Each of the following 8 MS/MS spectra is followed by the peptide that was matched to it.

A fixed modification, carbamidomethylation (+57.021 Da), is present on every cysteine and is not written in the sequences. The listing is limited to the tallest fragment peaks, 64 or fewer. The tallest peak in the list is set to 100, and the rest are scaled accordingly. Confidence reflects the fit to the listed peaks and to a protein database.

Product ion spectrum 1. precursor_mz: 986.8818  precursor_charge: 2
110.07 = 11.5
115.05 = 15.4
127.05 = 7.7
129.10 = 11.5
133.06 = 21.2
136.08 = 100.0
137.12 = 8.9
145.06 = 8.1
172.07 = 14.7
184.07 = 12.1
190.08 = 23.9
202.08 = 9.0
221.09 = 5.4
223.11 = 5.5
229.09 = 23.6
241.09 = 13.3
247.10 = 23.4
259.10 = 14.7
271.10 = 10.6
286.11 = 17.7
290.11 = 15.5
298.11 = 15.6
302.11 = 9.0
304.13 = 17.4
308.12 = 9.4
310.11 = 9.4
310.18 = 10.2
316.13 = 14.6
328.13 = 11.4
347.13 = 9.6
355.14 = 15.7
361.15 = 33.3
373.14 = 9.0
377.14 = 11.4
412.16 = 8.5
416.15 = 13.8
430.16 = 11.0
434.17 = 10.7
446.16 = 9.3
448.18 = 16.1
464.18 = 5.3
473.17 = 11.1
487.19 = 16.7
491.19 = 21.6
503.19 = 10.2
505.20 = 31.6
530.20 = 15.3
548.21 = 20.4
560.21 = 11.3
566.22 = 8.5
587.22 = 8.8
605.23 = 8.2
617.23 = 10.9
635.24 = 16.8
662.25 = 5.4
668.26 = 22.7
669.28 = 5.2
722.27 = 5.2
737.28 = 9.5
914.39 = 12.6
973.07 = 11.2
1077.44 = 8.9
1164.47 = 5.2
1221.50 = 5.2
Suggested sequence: GSYGSGGSSYGSGGGSYGSGGGGGG - strong, 90%
Precursor mass error: +1.2 ppm
Protein's organism: Homo sapiens
Peaks accounted for: y2 (133.06), y3 (190.08), y4 (247.10), y5 (304.13), y6 (361.15), y7 (448.18), y8 (505.20), y9 (668.26), b2 (145.06), b3 (308.12), b7 (566.22), y2-H2O (115.05), y3-H2O (172.07), y4-H2O (229.09), y7-H2O (430.16), y8-H2O (487.19), y10-H2O (737.28), b2-H2O (127.05), b3-H2O (290.11), b4-H2O (347.13), b5-H2O (434.17), b6-H2O (491.19), b7-H2O (548.21), b8-H2O (635.24), b9-H2O (722.27), int(GSG-H2O) (184.07), int(GSG) (202.08), int(YG) (221.09), int(GSGG) (259.10), immonium Y (136.08)

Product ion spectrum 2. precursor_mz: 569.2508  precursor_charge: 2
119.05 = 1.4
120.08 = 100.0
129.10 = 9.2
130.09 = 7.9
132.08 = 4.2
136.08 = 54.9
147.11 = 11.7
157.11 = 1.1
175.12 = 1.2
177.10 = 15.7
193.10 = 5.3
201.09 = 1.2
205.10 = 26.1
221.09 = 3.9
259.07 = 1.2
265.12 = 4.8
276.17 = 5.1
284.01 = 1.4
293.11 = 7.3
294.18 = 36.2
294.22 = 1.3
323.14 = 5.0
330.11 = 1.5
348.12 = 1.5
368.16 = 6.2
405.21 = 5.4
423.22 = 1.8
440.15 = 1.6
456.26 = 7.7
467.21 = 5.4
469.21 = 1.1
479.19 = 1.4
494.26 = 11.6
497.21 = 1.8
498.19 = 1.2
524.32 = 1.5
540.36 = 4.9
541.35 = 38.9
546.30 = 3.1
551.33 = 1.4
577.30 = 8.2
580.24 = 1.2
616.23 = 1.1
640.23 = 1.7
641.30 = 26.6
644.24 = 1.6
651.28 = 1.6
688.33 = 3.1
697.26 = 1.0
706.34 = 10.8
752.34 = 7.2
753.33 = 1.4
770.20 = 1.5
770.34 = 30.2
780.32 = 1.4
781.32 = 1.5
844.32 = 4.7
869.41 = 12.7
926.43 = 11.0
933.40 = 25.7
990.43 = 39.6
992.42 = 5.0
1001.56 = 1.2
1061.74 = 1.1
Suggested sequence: FGYEM[+15.9949]AEFK - very strong, 99%
Precursor mass error: +1.9 ppm
Protein's organism: Homo sapiens
Peaks accounted for: y1 (147.11), y2 (294.18), y3 (423.22), y4 (494.26), y5 (641.30), y6 (770.34), y7 (933.40), y7++ (467.21), y8 (990.43), b2 (205.10), b3 (368.16), b4 (497.21), b5 (644.24), b7 (844.32), y1-H2O (129.10), y1-NH3 (130.09), y2-H2O (276.17), y3-H2O (405.21), y5-CH4SO (577.30), y6-CH4SO (706.34), y6-H2O (752.34), y7-CH4SO (869.41), y8-CH4SO (926.43), b4-H2O (479.19), b5-CH4SO (580.24), b6-CH4SO (651.28), b6-H2O (697.26), b7-CH4SO (780.32), a2 (177.10), a4 (469.21), int(GY-CO) (193.10), int(AE) (201.09), int(GY) (221.09), int(YE-CO) (265.12), int(YE) (293.11), int(EM[+15.9949]A-H2O) (330.11), int(EM[+15.9949]A) (348.12), int(YEM[+15.9949]) (440.15), immonium F (120.08), immonium Y (136.08)

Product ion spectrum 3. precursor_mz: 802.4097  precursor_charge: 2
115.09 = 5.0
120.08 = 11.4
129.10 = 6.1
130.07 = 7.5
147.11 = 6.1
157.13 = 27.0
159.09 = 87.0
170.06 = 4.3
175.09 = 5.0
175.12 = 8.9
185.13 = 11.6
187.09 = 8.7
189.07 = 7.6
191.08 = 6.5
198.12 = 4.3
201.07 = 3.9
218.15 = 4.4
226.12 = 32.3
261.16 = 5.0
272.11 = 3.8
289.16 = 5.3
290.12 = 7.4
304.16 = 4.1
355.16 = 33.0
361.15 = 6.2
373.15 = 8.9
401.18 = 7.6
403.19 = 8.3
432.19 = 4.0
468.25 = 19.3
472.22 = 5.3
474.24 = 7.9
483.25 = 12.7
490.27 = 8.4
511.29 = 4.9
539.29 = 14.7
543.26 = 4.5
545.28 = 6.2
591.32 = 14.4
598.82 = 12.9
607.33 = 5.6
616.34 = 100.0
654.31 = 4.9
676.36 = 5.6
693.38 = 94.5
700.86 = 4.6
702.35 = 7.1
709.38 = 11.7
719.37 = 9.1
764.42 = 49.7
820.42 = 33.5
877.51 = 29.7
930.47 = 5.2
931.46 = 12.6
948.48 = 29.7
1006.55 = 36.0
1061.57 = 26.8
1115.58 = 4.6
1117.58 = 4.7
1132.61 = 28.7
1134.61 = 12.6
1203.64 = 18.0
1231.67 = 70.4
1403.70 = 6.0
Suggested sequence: DAWPQELAPIGHNR - very strong, 99%
Precursor mass error: +9.1 ppm
Protein's organism: Homo sapiens
Peaks accounted for: y1 (175.12), y2 (289.16), y4 (483.25), y6 (693.38), y7 (764.42), y8 (877.51), y9 (1006.55), y10 (1134.61), y11 (1231.67), y11++ (616.34), y12++ (709.38), b3 (373.15), y6-NH3 (676.36), y10-NH3 (1117.58), y11-H2O++ (607.33), y12-NH3++ (700.86), int(LA-CO) (157.13), int(LA) (185.13), int(PQ-CO) (198.12), int(PQ) (226.12), int(PQE) (355.16), int(PQEL) (468.25), int(PQELA) (539.29), immonium W (159.09)

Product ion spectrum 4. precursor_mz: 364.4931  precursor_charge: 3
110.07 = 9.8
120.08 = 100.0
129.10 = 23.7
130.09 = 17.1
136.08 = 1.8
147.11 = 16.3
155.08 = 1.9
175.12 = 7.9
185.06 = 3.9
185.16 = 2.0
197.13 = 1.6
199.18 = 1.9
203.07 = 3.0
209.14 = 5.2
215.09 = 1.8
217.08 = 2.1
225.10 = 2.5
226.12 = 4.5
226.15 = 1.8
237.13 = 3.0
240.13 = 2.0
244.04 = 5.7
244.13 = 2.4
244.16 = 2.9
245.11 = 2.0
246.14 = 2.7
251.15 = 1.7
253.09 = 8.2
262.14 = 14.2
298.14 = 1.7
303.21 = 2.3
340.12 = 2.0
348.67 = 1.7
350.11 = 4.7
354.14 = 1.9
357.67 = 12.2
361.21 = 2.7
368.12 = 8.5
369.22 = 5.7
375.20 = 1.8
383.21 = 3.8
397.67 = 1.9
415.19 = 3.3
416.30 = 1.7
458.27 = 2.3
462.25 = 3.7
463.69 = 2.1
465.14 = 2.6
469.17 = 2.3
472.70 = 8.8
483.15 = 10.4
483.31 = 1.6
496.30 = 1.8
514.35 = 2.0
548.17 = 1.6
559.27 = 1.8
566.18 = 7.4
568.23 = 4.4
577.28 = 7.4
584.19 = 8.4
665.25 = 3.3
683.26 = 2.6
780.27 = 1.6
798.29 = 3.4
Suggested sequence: FDDHDTVDK - very strong, 99%
Precursor mass error: +0.7 ppm
Protein's organism: Homo sapiens
Peaks accounted for: y1 (147.11), y2 (262.14), y3 (361.21), y4 (462.25), y5 (577.28), y6++ (357.67), y7++ (415.19), y8++ (472.70), y1-H2O (129.10), y1-NH3 (130.09), y2-H2O (244.13), y2-NH3 (245.11), y5-H2O (559.27), y6-H2O++ (348.67), y8-H2O++ (463.69), int(DT) (217.08), int(DH-CO) (225.10), int(DH) (253.09), int(HDT) (354.14), int(DDH) (368.12), int(DHDT) (469.17), int(DDHD) (483.15), immonium H (110.07), immonium F (120.08)

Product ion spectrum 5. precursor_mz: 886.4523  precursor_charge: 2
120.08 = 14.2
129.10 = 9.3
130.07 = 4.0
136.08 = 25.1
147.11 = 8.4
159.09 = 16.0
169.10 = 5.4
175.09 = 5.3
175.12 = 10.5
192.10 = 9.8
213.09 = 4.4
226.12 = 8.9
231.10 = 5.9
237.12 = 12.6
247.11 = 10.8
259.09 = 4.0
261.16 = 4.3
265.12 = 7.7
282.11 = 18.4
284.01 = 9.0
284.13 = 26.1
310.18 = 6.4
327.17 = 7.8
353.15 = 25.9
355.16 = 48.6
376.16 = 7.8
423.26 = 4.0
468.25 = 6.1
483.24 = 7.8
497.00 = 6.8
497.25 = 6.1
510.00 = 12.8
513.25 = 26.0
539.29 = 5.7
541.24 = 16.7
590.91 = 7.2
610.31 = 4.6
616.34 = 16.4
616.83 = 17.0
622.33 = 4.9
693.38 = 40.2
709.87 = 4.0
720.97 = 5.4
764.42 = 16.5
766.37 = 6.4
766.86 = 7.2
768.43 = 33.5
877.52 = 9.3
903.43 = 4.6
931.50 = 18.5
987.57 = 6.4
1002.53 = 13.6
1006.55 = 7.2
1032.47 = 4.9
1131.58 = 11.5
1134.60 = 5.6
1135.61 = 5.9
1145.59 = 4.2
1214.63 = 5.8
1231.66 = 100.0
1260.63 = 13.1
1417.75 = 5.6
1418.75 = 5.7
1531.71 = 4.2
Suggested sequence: PADAWPQELAPIGHNR - very strong, 99%
Precursor mass error: +5.6 ppm
Protein's organism: Homo sapiens
Peaks accounted for: y1 (175.12), y4 (483.24), y6 (693.38), y7 (764.42), y9 (1006.55), y10 (1134.60), y11 (1231.66), y11++ (616.34), y12 (1417.75), b2 (169.10), b3 (284.13), b4 (355.16), b5 (541.24), y11-NH3 (1214.63), a4 (327.17), a5 (513.25), int(PQ) (226.12), int(PQEL) (468.25), int(PQELA) (539.29), immonium W (159.09), y11++ isotope (616.83), y10 isotope (1135.61), y12 isotope (1418.75)

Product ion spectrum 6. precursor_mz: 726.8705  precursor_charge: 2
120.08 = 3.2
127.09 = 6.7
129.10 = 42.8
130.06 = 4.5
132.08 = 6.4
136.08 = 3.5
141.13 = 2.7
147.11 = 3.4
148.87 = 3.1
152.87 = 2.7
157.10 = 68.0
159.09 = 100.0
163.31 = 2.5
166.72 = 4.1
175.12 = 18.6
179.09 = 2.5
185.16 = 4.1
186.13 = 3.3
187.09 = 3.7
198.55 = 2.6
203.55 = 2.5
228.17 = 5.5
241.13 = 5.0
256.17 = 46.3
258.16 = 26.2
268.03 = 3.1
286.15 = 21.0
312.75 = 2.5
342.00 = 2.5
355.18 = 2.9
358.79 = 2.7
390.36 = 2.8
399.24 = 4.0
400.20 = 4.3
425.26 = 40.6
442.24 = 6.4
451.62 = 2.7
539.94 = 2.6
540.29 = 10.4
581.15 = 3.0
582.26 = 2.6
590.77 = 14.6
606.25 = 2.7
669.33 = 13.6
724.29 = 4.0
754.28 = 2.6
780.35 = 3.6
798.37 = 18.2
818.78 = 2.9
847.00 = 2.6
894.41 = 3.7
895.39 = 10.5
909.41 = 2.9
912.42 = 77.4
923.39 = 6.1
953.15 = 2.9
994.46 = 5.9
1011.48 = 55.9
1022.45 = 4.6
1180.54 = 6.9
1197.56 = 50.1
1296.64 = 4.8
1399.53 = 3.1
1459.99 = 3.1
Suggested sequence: [+43.0058]-LVWVNEEDHLR - very strong, 99%
Precursor mass error: +7.4 ppm
Peaks accounted for: y1 (175.12), y3 (425.26), y4 (540.29), y5 (669.33), y6 (798.37), y7 (912.42), y8 (1011.48), y9 (1197.56), b1 (157.10), b2 (256.17), b3 (442.24), y7-H2O (894.41), y7-NH3 (895.39), y8-NH3 (994.46), y9-NH3 (1180.54), y9-NH3++ (590.77), a1 (129.10), a2 (228.17), int(VW-CO) (258.16), int(VW) (286.15), int(WVN) (400.20), immonium W (159.09)

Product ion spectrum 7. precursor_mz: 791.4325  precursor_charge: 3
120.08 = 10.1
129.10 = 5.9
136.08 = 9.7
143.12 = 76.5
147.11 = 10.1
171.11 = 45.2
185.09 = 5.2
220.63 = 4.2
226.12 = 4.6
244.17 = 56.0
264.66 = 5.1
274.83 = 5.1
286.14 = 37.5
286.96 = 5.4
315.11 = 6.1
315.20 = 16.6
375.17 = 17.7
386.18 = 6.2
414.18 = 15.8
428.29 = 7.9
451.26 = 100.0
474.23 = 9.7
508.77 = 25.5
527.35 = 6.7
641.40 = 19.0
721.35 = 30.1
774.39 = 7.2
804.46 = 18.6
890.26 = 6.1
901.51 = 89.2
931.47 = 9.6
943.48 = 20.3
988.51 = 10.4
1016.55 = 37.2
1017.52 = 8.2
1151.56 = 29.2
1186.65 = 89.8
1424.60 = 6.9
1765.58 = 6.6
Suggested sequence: EREIM[+15.9949]LAAKKGLDPYNVLAPK - strong, 90%
Precursor mass error: -7.4 ppm
Protein's organism: Homo sapiens
Peaks accounted for: y1 (147.11), y2 (244.17), y3 (315.20), y4 (428.29), y5 (527.35), y6 (641.40), y7 (804.46), y8 (901.51), y8++ (451.26), y9 (1016.55), y9++ (508.77), b10 (1186.65), y1-H2O (129.10), b6-NH3++ (386.18), int(GL-CO) (143.12), int(GL) (171.11), int(GLD) (286.14), int(PYN) (375.17), int(PYNV) (474.23), immonium Y (136.08)

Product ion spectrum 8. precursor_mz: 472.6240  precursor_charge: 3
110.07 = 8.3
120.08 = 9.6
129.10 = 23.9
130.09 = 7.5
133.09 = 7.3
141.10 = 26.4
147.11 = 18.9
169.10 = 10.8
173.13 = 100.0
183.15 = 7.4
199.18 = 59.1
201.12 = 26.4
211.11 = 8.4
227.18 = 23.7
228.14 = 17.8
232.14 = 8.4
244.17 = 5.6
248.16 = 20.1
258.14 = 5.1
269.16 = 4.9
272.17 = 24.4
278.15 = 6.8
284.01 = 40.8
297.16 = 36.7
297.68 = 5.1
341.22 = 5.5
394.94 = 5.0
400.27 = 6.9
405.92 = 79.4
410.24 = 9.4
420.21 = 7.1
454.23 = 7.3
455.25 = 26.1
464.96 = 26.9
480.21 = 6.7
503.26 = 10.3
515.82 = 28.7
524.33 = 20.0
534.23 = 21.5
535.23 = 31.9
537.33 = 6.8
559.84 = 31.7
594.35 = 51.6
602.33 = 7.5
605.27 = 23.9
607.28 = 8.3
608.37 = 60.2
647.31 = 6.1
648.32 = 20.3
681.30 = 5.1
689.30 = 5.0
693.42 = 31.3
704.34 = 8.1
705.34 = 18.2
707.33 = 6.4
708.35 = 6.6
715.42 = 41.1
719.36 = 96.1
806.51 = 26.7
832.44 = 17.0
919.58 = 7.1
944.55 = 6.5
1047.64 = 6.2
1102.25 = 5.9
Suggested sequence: TVPAQILVGHKPR - very strong, 99%
Precursor mass error: +6.6 ppm
Protein's organism: Homo sapiens
Peaks accounted for: y2 (272.17), y3 (400.27), y4 (537.33), y4++ (269.16), y5 (594.35), y5++ (297.68), y6 (693.42), y7 (806.51), y8 (919.58), y9 (1047.64), y9++ (524.33), y10++ (559.84), y11++ (608.37), y11+++ (405.92), b2 (201.12), y9-NH3++ (515.82), a2 (173.13), int(PAQ) (297.16), int(PAQI) (410.24), immonium H (110.07)

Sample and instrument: Origin (species): Homo sapiens. Fragmentation = HCD.